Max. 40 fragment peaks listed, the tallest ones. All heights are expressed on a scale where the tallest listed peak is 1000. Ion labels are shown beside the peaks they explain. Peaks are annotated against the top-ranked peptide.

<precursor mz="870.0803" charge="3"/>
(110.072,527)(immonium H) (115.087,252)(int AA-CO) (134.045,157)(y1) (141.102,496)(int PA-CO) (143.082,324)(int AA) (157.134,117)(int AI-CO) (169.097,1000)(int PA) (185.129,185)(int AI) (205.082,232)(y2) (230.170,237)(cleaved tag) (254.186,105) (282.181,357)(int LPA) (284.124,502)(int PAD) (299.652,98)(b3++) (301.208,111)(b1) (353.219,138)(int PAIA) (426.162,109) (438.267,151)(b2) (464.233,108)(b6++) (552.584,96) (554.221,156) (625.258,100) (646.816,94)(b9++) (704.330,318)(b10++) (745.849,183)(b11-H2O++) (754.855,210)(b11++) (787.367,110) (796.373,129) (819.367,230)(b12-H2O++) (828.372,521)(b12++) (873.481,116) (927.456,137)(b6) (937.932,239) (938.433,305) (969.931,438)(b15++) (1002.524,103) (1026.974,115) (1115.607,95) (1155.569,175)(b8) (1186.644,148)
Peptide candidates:
* [TMT6plex]-AHC[Carbamidomethyl]LSEVEHDTM[Oxidation]PADLPAIAAD | 98%
Chemical formula: C107[13C]4H175N28[15N]O39S2; Bonds covered: 12 of 21; Source protein: Albumin (Alb, P07724); Residues: 311-332; Organism: Mus musculus; Neutral mass: 2607.219 Da

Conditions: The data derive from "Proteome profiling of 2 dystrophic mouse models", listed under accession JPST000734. The origin of the sample is Mus musculus. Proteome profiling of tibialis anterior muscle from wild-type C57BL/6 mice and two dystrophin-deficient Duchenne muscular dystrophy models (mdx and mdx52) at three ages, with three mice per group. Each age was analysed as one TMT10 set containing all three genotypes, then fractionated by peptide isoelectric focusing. Experimental condition: strain: C57BL/6 background; material: tibialis anterior muscle; health: mixed: healthy and Duchenne muscular dystrophy models; multiplexed genotypes: wild type, mdx, mdx52 (3 mice each); fraction: IEF fraction 26. The enzyme used for digestion was trypsin. Acquisition details: instrument Q Exactive, fragmentation HCD.